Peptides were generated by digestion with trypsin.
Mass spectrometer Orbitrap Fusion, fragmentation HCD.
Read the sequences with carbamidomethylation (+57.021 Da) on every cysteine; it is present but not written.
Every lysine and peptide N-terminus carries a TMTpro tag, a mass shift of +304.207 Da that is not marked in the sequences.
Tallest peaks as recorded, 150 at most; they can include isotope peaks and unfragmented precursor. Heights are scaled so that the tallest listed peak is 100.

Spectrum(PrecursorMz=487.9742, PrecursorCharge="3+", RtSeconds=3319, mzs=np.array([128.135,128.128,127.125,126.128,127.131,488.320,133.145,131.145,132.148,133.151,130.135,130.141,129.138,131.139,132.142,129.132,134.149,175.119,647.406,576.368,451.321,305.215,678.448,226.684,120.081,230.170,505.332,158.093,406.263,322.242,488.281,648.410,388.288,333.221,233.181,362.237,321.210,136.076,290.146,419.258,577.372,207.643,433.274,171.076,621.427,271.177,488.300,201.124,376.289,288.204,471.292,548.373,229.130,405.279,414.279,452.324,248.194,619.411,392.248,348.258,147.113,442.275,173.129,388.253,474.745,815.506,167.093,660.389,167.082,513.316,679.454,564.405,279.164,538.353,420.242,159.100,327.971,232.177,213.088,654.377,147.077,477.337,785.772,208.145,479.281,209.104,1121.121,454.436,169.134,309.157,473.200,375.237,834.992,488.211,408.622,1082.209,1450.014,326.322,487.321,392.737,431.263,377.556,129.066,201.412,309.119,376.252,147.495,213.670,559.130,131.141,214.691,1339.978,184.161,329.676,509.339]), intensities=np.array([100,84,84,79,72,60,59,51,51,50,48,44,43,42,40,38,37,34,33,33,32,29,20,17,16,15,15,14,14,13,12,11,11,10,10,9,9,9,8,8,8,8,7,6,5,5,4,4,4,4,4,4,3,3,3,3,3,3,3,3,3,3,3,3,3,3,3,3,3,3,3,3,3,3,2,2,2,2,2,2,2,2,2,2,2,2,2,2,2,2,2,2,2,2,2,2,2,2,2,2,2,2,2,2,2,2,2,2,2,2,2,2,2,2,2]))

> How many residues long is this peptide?
A total of 9 residues.

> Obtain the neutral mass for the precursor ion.
The calculation (m/z − 1.00728) × 3 returns 1460.901 Da.

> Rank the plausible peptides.
- TVAAHGGLK (high)

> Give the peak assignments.
- tag reporter, 126.128
- tag reporter, 127.125
- tag reporter, 127.131
- tag reporter, 128.128
- tag reporter, 128.135
- tag reporter, 129.132
- tag reporter, 129.138
- tag reporter, 130.135
- tag reporter, 130.141
- tag reporter, 131.139
- tag reporter, 131.141
- tag reporter, 131.145
- tag reporter, 132.142
- tag reporter, 132.148
- tag reporter, 133.145
- tag reporter, 133.151
- tag reporter, 134.149
- intact tag, 305.215
- b5(2+), 392.737
- b1, 406.263
- y1, 451.321
- y1 iso1, 452.324
- a2, 477.337
- b2, 505.332
- a3, 548.373
- y2, 564.405
- b3, 576.368
- b3 iso1, 577.372
- a4, 619.411
- y3, 621.427
- b4, 647.406
- b4 iso1, 648.410
- y4, 678.448
- y4 iso1, 679.454
- y5, 815.506